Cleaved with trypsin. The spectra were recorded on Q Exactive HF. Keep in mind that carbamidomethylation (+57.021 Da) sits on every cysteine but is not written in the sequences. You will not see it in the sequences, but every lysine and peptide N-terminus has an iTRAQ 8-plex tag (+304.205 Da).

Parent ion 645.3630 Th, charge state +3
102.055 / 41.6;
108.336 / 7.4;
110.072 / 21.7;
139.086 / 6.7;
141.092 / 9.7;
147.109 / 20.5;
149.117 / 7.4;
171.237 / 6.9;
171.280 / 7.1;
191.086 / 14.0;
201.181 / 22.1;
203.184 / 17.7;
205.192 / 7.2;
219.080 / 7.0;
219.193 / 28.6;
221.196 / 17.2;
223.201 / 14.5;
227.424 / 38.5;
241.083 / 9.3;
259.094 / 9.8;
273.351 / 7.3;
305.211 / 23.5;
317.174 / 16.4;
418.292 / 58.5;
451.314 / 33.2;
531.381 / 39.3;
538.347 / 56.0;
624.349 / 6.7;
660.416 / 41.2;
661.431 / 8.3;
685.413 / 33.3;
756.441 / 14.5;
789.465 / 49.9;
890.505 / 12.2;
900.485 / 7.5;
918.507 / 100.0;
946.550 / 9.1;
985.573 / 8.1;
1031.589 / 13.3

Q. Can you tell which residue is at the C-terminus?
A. Lysine [K].

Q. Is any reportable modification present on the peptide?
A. Yes, as follows: oxidation on M7.

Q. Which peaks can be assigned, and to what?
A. 102.055 immonium E, 191.086 int(M(+15.99)A-CO), 219.080 int(M(+15.99)A), 259.094 int(EE), 305.211 cleaved tag, 418.292 b1, 451.314 y1, 531.381 b2, 538.347 y2, 660.416 b3, 685.413 y3, 756.441 y4, 789.465 b4, 890.505 a5, 900.485 b5-H2O, 918.507 b5, 1031.589 b6

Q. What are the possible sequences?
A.
#1 LLEEEIM(+15.99)AFSK, probability 0.99

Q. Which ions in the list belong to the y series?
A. y1, y2, y3 and y4.